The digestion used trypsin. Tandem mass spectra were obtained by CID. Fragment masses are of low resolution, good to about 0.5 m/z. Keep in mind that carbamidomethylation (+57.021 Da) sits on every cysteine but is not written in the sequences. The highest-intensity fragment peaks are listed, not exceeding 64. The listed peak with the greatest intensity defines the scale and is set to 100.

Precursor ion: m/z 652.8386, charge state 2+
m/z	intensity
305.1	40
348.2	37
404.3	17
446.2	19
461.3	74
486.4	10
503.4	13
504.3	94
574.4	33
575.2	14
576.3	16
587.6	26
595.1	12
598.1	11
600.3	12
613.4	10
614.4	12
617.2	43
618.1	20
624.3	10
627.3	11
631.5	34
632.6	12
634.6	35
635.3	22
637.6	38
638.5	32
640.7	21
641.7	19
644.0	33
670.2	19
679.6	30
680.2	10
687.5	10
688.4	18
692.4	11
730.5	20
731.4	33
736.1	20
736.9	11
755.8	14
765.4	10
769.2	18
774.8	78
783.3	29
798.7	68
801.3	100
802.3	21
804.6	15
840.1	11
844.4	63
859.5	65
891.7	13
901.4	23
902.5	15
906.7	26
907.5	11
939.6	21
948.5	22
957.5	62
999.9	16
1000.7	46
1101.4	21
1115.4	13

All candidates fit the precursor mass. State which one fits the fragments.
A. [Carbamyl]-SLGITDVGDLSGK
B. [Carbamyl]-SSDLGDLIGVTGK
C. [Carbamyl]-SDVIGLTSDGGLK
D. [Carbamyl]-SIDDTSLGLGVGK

Chosen: B ([Carbamyl]-SSDLGDLIGVTGK).

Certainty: very likely, 90%
Ions assigned:
305.1: a3 or y3
404.3: y4
446.2: b4
461.3: y5
574.4: y6
575.2: y6+i
600.3: b6-H2O
644.0: p-H2O(2+)
687.5: y7
731.4: b7
844.4: b8
859.5: y9
901.4: b9
902.5: b9+i
1000.7: b10
1101.4: b11